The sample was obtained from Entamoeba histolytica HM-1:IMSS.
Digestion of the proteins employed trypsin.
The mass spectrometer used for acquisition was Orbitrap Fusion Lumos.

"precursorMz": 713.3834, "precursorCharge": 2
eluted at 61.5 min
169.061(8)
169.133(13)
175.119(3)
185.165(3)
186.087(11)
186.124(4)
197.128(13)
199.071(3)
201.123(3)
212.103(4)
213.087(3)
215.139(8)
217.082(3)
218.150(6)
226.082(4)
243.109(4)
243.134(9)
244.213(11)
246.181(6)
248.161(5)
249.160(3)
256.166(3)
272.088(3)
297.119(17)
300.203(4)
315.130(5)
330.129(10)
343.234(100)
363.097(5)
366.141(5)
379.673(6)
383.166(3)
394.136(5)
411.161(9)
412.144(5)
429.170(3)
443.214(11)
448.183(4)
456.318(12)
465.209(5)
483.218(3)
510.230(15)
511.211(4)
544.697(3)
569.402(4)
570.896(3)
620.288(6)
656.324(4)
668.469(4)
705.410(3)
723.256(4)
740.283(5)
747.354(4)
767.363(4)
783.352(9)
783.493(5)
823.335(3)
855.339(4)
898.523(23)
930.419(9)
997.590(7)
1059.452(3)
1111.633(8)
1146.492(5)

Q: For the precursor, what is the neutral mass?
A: That works out to 1424.752 Da: (m/z − 1.00728) × 2.

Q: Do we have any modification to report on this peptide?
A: No modification to report.

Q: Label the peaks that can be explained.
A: y2 at 246.18, y3 at 343.23, y4 at 456.32, y5 at 569.40, y6 at 668.47, y7 at 783.49, y8 at 898.52, y9 at 997.59, y10 at 1111.63, b3 at 315.13, b4 at 429.17, b2-H2O at 169.06, b3-H2O at 297.12, b4-H2O at 411.16, b4-NH3 at 412.14, b5-H2O at 510.23, b5-NH3 at 511.21, b7-H2O at 740.28, internal-PV-CO at 169.13, internal-GQ at 186.09, internal-PV at 197.13, internal-QN at 243.11, internal-VDD at 330.13, internal-DDVL at 443.21

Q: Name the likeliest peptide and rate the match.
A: EGQNVDDVLIPVK
Reliability: 0.99
Probably co-isolated: IEIAM[Oxidation]DC[Carbamidomethyl]AASEFYNEETK, 3+, precursor 712.97. Ions: b2 at 243.13, y2 at 248.16, y5 at 620.29, y6 at 783.35, y7 at 930.42, y9 at 1146.49